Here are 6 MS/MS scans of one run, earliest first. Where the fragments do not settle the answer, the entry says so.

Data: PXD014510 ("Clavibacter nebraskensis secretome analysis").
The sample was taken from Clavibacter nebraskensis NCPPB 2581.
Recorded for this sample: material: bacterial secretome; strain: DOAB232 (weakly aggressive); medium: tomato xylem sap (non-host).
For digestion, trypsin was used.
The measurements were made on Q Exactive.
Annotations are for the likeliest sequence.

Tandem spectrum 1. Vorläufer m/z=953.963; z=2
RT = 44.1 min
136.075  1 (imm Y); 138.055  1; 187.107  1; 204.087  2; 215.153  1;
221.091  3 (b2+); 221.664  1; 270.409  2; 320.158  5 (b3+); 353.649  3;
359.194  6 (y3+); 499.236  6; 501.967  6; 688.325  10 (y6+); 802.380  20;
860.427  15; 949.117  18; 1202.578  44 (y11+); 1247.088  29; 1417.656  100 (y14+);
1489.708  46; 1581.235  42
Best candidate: YGVVAGSAAAC(cam)VLAEEPDK
Confidence: probable, 90%

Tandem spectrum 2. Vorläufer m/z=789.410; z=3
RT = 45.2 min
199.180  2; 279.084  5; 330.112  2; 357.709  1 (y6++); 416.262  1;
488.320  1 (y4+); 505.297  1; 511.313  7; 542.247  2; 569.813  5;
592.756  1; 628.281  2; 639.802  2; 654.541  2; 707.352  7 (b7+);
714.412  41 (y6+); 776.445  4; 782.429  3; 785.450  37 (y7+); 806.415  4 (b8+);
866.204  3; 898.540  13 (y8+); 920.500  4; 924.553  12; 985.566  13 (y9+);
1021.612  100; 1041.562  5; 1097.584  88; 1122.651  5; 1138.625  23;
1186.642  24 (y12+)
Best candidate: GQGVDHIVLGGM(ox)GGSSLAPEVITR
Confidence: probable, 90%

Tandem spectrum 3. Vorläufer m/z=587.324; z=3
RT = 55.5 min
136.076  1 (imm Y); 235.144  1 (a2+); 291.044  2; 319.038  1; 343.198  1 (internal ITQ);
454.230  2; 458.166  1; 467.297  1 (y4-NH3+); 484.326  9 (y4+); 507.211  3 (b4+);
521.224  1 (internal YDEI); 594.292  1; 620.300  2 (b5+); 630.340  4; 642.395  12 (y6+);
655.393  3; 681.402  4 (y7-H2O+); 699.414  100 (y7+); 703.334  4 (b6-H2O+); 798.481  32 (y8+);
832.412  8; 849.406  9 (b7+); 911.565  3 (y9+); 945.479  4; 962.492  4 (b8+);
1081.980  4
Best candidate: VYDEITQLVGGTPLVR
Confidence: probable, 90%

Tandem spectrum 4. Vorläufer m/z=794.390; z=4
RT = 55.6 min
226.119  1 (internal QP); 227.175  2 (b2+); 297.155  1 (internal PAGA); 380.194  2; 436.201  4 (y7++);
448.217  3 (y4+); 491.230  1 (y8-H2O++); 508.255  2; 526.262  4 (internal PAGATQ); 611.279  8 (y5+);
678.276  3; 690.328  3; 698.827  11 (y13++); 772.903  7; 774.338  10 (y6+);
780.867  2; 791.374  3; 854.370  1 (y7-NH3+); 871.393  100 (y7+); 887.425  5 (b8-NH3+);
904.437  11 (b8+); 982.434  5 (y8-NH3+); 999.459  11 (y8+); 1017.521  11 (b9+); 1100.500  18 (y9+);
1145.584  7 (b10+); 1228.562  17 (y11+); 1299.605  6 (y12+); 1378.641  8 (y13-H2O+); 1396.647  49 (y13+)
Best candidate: LLLDDGYNIQLTNAAYPAGATQPYYSADR
Confidence: probable, 90%

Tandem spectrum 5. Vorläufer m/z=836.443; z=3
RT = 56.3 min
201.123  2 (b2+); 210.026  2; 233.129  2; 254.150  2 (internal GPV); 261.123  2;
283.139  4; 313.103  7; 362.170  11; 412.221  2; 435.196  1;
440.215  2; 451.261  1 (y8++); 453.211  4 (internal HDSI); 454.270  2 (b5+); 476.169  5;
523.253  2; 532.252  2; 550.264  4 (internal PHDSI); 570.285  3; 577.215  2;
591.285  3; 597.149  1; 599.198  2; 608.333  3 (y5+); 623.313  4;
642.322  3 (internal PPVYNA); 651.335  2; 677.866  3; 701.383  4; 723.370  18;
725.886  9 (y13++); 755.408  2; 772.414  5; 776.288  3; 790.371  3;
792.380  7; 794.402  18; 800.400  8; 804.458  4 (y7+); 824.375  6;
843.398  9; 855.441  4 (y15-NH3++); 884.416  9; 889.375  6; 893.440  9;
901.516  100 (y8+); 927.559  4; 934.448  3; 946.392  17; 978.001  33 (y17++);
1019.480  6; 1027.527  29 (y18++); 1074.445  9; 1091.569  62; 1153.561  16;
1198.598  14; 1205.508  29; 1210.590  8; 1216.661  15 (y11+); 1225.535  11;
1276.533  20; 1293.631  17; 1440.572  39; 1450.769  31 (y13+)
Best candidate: VTGPVVDIEFPHDSIPPVYNALK
Confidence: probable, 90%

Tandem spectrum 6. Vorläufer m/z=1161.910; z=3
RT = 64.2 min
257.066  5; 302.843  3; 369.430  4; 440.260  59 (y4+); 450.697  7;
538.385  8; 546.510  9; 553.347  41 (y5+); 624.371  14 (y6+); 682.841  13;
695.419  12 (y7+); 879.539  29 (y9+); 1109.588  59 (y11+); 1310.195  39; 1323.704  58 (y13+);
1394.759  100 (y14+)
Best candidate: LEANGIEVTGYDTNPDVSDVATLDDLAAALPAPR
Confidence: possible, 60%
Alternative assignments: other, possible, 40%